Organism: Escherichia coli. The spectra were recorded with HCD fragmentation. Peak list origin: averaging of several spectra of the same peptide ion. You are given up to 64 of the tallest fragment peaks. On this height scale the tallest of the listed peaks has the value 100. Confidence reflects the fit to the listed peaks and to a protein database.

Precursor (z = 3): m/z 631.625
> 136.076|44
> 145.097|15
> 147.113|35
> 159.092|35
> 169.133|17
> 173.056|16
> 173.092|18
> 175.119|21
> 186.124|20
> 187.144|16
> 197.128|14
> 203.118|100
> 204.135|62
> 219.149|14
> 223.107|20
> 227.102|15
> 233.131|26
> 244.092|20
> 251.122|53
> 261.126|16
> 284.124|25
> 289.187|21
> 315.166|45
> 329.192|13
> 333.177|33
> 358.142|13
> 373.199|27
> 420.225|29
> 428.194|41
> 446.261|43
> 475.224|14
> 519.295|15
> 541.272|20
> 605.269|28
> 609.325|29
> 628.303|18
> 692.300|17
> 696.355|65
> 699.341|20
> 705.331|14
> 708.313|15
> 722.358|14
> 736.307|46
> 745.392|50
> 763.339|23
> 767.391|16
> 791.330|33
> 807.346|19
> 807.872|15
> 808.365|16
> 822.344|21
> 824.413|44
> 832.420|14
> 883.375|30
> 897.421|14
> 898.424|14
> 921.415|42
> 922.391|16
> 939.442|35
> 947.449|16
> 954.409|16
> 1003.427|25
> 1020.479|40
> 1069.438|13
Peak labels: {"147.113": "y_1", "289.187": "y_3", "145.097": "y_3++", "519.295": "y_5", "745.392": "y_7", "373.199": "y_7++", "832.420": "y_8", "947.449": "y_9", "173.092": "b_2"}
Matches:
- ATIDGLEN(+0.98)MN(+0.98)SPEMVAAK (fairly confident)
Elemental formula: C78H129N19O31S2
Theoretical neutral mass: 1891.8543 Da
Backbone bonds with an ion: 7 of 17
Taxon: Escherichia coli
Order not shown by the fragments: A1-T2, I3-M9, P12-E13, M14-V15